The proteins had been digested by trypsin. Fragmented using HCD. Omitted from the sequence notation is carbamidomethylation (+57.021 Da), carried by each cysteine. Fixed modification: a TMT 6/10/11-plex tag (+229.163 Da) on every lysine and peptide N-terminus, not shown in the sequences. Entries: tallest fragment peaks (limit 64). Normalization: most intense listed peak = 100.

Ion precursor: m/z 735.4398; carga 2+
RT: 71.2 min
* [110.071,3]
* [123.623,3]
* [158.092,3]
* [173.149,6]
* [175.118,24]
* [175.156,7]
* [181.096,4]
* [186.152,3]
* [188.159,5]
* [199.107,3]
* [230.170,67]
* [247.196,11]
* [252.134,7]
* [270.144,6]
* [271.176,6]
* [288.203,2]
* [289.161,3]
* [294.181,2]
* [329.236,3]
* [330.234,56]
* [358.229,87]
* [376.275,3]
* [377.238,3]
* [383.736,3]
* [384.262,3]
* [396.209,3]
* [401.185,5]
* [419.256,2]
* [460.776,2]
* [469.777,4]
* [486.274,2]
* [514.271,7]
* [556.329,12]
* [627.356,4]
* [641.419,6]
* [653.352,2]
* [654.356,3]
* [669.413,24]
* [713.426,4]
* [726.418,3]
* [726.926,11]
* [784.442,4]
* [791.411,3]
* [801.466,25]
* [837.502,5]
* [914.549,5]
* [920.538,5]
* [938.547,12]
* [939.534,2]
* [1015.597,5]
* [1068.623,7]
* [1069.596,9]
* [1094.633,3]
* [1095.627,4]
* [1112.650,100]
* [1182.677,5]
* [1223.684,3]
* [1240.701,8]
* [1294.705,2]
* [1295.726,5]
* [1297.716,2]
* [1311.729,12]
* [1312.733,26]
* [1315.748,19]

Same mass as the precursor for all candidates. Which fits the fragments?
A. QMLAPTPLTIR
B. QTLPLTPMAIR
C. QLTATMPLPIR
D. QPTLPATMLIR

D = QPTLPATMLIR. b and y ions that find a matching peak: 5 for A, 7 for B, 5 for C and 13 for D.

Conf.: 99%
Annotated peaks: 175.12: y1 | 288.20: y2 | 801.47: y7 | 914.55: y8 | 1015.60: y9 | 1112.65: y10 | 358.23: b1 | 556.33: b3 | 669.41: b4 | 837.50: b6 | 938.55: b7 | 1069.60: b8 | 1182.68: b9 | 158.09: y1-17 | 271.18: y2-17 | 384.26: y3-17 | 784.44: y7-17 | 1094.63: y10-18 | 1095.63: y10-17 | 920.54: b7-18 | 330.23: a1 | 641.42: a4 | 726.93: precursor-17^2 | 181.10: internal-PT-18 | 199.11: internal-PT | 252.13: internal-PAT-18 | 270.14: internal-PAT | 401.19: internal-PATM | 514.27: internal-PATML | 627.36: internal-PATMLI | 230.17: whole tag